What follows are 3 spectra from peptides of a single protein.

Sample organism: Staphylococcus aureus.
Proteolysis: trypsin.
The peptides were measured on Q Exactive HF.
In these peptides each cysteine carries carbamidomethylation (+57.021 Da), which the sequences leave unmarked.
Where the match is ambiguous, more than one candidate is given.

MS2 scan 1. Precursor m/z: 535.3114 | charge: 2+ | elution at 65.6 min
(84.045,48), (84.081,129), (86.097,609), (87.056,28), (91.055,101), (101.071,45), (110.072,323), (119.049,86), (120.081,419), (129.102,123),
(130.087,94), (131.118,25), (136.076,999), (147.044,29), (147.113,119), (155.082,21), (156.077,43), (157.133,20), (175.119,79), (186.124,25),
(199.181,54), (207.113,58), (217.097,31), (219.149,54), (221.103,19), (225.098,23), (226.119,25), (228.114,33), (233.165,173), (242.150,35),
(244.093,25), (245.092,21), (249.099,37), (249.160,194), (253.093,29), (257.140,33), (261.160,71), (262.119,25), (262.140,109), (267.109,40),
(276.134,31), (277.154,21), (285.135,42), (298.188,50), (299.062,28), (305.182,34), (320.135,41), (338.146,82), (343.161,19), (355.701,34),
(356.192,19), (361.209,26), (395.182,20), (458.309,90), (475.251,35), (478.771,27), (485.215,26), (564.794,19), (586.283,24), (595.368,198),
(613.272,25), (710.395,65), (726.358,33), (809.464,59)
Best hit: IFVDHGLLR
ID confidence: 0.99
Assignments:
  175.119 y1
  458.309 y4
  595.368 y5
  298.188 y5²⁺
  710.395 y6
  355.701 y6²⁺
  809.464 y7
  478.771 y8²⁺
  261.160 b2
  475.251 b4
  233.165 a2
  225.098 internal DH-CO
  253.093 internal DH
  86.097 Imm-L/I
  110.072 Imm-H
  120.081 Imm-F

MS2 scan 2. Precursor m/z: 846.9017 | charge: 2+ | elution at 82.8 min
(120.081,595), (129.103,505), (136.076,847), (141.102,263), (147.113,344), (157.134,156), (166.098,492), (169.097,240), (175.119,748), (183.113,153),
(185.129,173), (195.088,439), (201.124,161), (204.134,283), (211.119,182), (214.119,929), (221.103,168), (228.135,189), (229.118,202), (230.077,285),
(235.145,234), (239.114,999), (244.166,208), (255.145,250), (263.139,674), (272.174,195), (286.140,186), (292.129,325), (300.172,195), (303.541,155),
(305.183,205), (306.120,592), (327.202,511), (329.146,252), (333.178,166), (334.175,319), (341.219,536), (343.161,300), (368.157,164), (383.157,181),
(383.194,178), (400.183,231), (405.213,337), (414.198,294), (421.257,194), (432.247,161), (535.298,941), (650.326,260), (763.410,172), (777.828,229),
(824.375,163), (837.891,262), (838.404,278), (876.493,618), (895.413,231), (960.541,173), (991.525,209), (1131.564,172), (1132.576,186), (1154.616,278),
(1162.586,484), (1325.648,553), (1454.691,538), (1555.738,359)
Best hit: HTEYGNDLLN(+0.98)NFVR
ID confidence: 0.95
Assignments:
  175.119 y1
  421.257 y3
  535.298 y4
  650.326 y5
  763.410 y6
  876.493 y7
  991.525 y8
  1162.586 y10
  1325.648 y11
  1454.691 y12
  1555.738 y13
  239.114 b2
  368.157 b3
  221.103 b2-H2O
  211.119 a2
  837.891 precursor-H2O²⁺
  343.161 internal NDL
  400.183 internal GNDL
  120.081 Imm-F
  136.076 Imm-Y

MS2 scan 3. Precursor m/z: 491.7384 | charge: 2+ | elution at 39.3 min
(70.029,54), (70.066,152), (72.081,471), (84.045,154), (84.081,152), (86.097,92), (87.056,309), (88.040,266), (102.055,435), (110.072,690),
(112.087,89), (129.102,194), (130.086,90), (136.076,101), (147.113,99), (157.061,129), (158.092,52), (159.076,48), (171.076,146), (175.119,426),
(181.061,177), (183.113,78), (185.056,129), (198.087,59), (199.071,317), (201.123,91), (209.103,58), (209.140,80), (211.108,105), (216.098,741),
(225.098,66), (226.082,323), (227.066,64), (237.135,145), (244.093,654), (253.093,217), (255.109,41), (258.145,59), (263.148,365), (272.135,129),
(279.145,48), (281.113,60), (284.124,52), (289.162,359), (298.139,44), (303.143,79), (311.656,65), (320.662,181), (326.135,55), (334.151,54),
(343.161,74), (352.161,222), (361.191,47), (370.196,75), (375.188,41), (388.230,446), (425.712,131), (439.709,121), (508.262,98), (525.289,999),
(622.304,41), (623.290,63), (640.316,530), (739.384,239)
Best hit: NEVDHVNR
ID confidence: 0.99
Assignments:
  175.119 y1
  289.162 y2
  388.230 y3
  525.289 y4
  263.148 y4²⁺
  640.316 y5
  320.662 y5²⁺
  739.384 y6
  370.196 y6²⁺
  244.093 b2
  343.161 b3
  158.092 y1-NH3
  272.135 y2-NH3
  508.262 y4-NH3
  622.304 y5-H2O
  623.290 y5-NH3
  311.656 y5-H2O²⁺
  361.191 y6-H2O²⁺
  425.712 y7-H2O²⁺
  226.082 b2-H2O
  227.066 b2-NH3
  326.135 b3-NH3
  87.056 a1
  216.098 a2
  209.140 internal HV-CO
  225.098 internal DH-CO
  237.135 internal HV
  253.093 internal DH
  352.161 internal VDH
  72.081 Imm-V
  84.045 Imm-E-H2O
  88.040 Imm-D
  102.055 Imm-E
  110.072 Imm-H
  112.087 Imm-R-NH3

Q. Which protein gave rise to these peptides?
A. GMP synthase [glutamine-hydrolyzing] (guaA, P64296).

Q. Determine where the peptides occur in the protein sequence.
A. HTEYGNDLLNNFVR (177-190), IFVDHGLLR (249-257), NEVDHVNR (490-497).

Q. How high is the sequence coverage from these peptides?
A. They cover 31 of 513 residues (6%).